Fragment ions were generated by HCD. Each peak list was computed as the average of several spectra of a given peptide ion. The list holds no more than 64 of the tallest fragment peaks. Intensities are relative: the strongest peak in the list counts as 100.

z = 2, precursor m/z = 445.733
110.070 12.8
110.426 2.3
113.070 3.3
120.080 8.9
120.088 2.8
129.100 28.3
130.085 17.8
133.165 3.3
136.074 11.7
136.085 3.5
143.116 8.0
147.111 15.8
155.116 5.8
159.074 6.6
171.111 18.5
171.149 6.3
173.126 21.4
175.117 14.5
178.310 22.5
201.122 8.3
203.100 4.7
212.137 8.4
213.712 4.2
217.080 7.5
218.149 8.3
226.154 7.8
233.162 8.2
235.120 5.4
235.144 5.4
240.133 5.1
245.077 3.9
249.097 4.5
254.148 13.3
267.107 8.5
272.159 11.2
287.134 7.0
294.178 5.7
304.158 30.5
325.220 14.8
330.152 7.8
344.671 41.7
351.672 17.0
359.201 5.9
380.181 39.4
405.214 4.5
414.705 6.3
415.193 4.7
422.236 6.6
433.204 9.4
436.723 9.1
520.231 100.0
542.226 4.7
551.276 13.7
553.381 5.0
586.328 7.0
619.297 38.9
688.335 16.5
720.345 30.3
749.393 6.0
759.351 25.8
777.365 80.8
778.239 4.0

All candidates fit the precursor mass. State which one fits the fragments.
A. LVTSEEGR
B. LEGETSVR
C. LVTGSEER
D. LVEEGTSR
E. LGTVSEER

Which one? E, LGTVSEER. The number of matched b and y ions is 2 for A, 2 for B, 5 for C, 2 for D and 8 for E.

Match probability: 99%
Fragment assignments:
- a2, 143.116
- internal GT, 159.074
- b2, 171.111
- internal TV-CO, 173.126
- y1, 175.117
- internal TV, 201.122
- internal SE, 217.080
- b3-H2O, 254.148
- b3, 272.159
- y2-NH3, 287.134
- y2, 304.158
- y6-H2O++, 351.672
- y7-H2O++, 380.181
- y3-H2O, 415.193
- precursor-H2O++, 436.723
- y4, 520.231
- y5, 619.297
- y6, 720.345
- y7-H2O, 759.351
- y7, 777.365